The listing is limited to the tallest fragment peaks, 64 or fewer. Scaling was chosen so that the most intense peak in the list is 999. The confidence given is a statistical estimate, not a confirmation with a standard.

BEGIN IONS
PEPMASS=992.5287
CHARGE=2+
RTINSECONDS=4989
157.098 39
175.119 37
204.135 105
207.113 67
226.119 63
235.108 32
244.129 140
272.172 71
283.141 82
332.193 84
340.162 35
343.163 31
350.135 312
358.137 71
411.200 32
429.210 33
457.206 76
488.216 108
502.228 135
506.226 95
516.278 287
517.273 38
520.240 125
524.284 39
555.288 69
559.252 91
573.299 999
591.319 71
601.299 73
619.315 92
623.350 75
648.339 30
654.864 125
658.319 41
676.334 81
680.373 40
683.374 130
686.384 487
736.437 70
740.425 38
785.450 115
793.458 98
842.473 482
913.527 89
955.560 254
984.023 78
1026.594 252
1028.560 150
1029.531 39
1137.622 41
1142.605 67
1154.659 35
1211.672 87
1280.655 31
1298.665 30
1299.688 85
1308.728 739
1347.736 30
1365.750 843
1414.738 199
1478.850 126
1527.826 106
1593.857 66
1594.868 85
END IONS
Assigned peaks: 157.10 -> b2, 204.14 -> y2, 207.11 -> internal SF-CO, 226.12 -> b3-H2O, 235.11 -> internal SF, 244.13 -> b3, 283.14 -> internal PGQ, 332.19 -> y4, 340.16 -> internal GPGQ, 350.14 -> internal SFD, 488.22 -> b5-H2O, 506.23 -> b5, 516.28 -> y6, 524.28 -> internal PGQALG, 555.29 -> y7-H2O, 573.30 -> y7, 601.30 -> b6-H2O, 619.32 -> b6, 648.34 -> a7, 654.86 -> y15(2+), 658.32 -> b7-H2O, 676.33 -> b7, 683.37 -> y16(2+), 686.38 -> y8, 785.45 -> y9, 842.47 -> y10, 955.56 -> y11, 984.02 -> precursor-NH3(2+), 1026.59 -> y12, 1137.62 -> y13-NH3, 1154.66 -> y13, 1211.67 -> y14, 1280.66 -> b14-H2O, 1298.67 -> b14, 1308.73 -> y15, 1347.74 -> y16-H2O, 1365.75 -> y16, 1478.85 -> y17, 1593.86 -> y18, 1594.87 -> y18 isotope
Best hit: GVSFDLGPGQALGVIGPSGAGK, 0.99
Elemental formula: C88H142N24O28; Error: +0.2 ppm; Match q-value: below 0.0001; Neutral mass: 1983.043 Da; Order taken from the database: G1-V2, P17-S18, G19-A20, G21-K22

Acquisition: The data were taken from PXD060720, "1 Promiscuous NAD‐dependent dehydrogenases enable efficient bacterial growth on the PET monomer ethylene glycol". The origin of the sample is Paracoccus denitrificans SD1. The sample: material: cells. The proteins were cleaved with trypsin. Instrument and fragmentation method: Orbitrap Exploris 480, HCD.